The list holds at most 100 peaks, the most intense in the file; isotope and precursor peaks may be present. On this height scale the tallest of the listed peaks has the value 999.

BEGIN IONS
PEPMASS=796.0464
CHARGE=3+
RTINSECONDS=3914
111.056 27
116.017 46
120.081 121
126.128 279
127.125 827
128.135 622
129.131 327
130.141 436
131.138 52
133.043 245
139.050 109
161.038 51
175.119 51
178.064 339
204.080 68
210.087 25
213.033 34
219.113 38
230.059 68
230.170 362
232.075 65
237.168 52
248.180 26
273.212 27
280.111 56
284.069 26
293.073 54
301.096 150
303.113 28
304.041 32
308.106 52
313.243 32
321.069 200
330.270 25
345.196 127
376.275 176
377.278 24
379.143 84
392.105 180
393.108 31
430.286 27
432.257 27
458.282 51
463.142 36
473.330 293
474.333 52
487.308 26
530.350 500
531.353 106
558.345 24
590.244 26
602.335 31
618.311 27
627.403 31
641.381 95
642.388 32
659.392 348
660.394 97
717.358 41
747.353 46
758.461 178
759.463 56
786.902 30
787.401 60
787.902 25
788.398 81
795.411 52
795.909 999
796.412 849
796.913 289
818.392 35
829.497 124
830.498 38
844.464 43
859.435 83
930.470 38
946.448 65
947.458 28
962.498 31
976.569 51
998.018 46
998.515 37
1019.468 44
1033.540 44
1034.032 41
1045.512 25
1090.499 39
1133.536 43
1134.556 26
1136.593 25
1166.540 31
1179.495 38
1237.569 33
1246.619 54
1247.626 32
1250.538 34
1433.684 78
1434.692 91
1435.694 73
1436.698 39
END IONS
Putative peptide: C(+57.02)C(+57.02)AADDK(+229.16)EAC(+57.02)FAVEGPK(+229.16)
ID confidence: almost certain
Close rivals: none
Monoisotopic mass: 2385.1169 Da
Precursor error: +0.2 ppm
Cleavages seen: 12 of 16
Protein: Albumin (ALB, P02769)
Protein positions: 581-597
Organism: Bos taurus
Assignments:
- 120.081: imm(F)
- 126.128: reporter ion
- 127.125: reporter ion
- 128.135: reporter ion
- 129.131: reporter ion
- 130.141: reporter ion
- 131.138: reporter ion
- 133.043: a1
- 204.080: internal-C(+57.02)A-CO
- 219.113: internal-FA
- 230.170: intact tag
- 232.075: internal-C(+57.02)A
- 237.168: y2^2
- 280.111: internal-C(+57.02)F-CO
- 293.073: a2
- 303.113: internal-C(+57.02)AA
- 308.106: internal-C(+57.02)F
- 321.069: b2
- 376.275: y1
- 377.278: y1 13C
- 379.143: internal-AC(+57.02)F
- 392.105: b3
- 393.108: b3 13C
- 463.142: b4
- 473.330: y2
- 474.333: y2 13C
- 487.308: internal-K(+229.16)E
- 530.350: y3
- 531.353: y3 13C
- 558.345: internal-K(+229.16)EA
- 602.335: internal-DK(+229.16)E
- 641.381: y4-H2O
- 642.388: y4-H2O 13C
- 659.392: y4
- 660.394: y4 13C
- 717.358: internal-DDK(+229.16)E
- 758.461: y5
- 759.463: y5 13C
- 829.497: y6
- 830.498: y6 13C
- 962.498: y13^2
- 976.569: y7
- 998.018: y14^2
- 998.515: y14^2 13C
- 1033.540: y15^2
- 1034.032: y15^2 13C
- 1136.593: y8
- 1179.495: b8
- 1250.538: b9

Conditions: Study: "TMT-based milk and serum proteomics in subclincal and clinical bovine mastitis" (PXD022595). Organism of origin: Bos taurus. BCA protein assay; 35 µg protein reduced (DTT), alkylated (IAA), acetone-precipitated, trypsin-digested; TMT sixplex labelling with pooled internal standard; DDA LC-MS/MS on Q Exactive. Sample details: material: serum. The proteins had been digested by trypsin. The experiment used Q Exactive as its mass spectrometer.